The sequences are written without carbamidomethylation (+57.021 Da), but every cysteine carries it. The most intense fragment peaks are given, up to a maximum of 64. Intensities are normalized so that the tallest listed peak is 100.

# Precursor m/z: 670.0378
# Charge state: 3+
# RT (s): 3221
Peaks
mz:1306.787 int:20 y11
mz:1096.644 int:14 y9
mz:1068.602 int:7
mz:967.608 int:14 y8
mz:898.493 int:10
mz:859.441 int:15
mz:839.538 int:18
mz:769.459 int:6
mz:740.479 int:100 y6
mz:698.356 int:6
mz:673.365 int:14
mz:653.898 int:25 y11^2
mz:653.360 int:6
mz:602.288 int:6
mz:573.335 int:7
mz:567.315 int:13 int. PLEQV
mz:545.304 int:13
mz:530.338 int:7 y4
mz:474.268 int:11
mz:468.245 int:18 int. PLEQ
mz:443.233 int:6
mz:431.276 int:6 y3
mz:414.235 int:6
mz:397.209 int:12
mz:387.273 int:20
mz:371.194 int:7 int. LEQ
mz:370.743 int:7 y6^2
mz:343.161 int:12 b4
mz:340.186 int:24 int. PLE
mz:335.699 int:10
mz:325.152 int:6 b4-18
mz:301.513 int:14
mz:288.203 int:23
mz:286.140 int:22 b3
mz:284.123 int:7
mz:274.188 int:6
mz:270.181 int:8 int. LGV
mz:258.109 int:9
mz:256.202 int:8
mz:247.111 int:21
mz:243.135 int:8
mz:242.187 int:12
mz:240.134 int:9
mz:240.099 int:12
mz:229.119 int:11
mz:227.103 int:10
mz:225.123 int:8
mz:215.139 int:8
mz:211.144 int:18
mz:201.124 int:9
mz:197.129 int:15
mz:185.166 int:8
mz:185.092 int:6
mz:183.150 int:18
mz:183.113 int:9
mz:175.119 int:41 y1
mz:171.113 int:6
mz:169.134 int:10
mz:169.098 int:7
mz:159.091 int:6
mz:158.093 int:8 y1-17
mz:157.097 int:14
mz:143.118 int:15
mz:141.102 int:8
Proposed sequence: GDLGVEMPLEQVPIVQKR (99%)
Modifications: none; Molecular formula: C88H150N24O27S; Share of listed intensity explained: 42%; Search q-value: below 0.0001; From protein: Pyruvate kinase (pyk, A0ABY6I6S0); Residues: 242-259; Organism: Streptomyces peucetius; Order taken from the database: G1-L3, V5-M7, P8-L9, Q11-V12, P13-I14, Q16-K17

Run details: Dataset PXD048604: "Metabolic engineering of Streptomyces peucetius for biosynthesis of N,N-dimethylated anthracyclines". Sample from Streptomyces peucetius subsp. caesius. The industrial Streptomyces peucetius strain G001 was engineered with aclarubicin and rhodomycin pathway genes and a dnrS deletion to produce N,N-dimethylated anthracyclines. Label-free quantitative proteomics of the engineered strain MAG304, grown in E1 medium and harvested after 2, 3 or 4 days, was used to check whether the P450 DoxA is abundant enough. Biomass lysed in SDS buffer, chloroform-methanol precipitation, RapiGest, DTT/iodoacetamide, trypsin digestion, StageTip C18 desalting; nanoLC (HSS T3 C18) on Q Exactive HF, positive DDA, MaxQuant LFQ. Proteolytic enzyme: trypsin. The instrument was Q Exactive HF, and the fragmentation method was HCD.